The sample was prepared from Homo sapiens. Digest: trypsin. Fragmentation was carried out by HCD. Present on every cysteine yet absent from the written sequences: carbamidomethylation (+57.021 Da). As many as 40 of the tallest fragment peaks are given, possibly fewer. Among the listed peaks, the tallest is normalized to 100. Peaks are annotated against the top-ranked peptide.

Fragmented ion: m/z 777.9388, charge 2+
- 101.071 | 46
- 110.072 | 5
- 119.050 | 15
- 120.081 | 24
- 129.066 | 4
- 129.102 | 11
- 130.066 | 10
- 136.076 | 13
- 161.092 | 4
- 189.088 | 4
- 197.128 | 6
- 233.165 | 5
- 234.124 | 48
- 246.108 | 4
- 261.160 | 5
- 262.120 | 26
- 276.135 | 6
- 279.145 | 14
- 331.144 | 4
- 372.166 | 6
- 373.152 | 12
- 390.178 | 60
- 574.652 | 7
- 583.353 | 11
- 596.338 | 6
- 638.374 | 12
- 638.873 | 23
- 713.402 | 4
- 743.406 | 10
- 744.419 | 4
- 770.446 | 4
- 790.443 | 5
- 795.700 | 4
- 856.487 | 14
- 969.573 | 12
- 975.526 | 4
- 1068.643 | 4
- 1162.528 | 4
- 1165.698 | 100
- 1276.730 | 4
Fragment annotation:
y5: 596.338
y6 +F: 743.406
y7 +I: 856.487
y8 +I: 969.573
y9 +V: 1068.643
y10 +P: 1165.698
y10^2: 583.353
b2 +NF: 262.120
b3 +Q: 390.178
y1-18: 129.102
y11-17: 1276.730
y11-18^2: 638.374
y11-17^2: 638.873
b3-18: 372.166
b3-17: 373.152
a2: 234.124
int PV: 197.128
int IF-28: 233.165
int IF: 261.160
int FQ: 276.135
immonium Q: 101.071
immonium F: 120.081
Sequence: NFQPVIIFSFSKK
Match probability: 0.99
Monoisotopic mass: 1553.8606 Da; Error: +1.6 ppm; Intensity explained: 80%; Backbone bonds with an ion: 7 of 12; Protein match: Exosome RNA helicase MTR4 (MTREX, P42285); Residues: 385-397; Protein's organism: Homo sapiens; Neutral mass: 1553.863 Da